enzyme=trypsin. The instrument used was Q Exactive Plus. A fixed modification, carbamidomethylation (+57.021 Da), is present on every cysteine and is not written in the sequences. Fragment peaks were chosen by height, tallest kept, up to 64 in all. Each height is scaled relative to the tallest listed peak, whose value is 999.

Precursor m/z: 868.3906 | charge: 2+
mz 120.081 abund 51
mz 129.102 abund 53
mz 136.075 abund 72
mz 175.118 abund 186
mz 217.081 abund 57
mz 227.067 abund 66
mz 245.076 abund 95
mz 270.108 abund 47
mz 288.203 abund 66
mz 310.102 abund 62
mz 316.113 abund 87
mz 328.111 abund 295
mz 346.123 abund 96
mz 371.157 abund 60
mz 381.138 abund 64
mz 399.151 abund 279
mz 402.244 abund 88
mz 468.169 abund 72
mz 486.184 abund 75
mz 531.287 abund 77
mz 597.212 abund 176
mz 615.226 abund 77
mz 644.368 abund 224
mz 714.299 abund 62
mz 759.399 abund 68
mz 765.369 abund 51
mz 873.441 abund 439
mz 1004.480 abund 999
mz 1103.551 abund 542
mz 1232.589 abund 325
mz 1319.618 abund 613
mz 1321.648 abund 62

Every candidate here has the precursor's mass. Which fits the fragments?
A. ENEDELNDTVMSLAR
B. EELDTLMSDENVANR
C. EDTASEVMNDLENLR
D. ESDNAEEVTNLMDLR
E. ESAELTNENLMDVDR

Option C: EDTASEVMNDLENLR. Matched b and y ions per candidate: 1 for A, 1 for B, 13 for C, 3 for D and 3 for E.

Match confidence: 0.99
Fragment matches: {"175.118": "y1", "217.081": "a2", "227.067": "b2-H2O", "245.076": "b2", "288.203": "y2", "328.111": "b3-H2O", "346.123": "b3", "399.151": "b4-H2O", "402.244": "y3", "486.184": "b5-H2O", "531.287": "y4", "615.226": "b6-H2O", "644.368": "y5", "714.299": "b7-H2O", "759.399": "y6", "873.441": "y7", "1004.480": "y8", "1103.551": "y9", "1232.589": "y10", "1319.618": "y11"}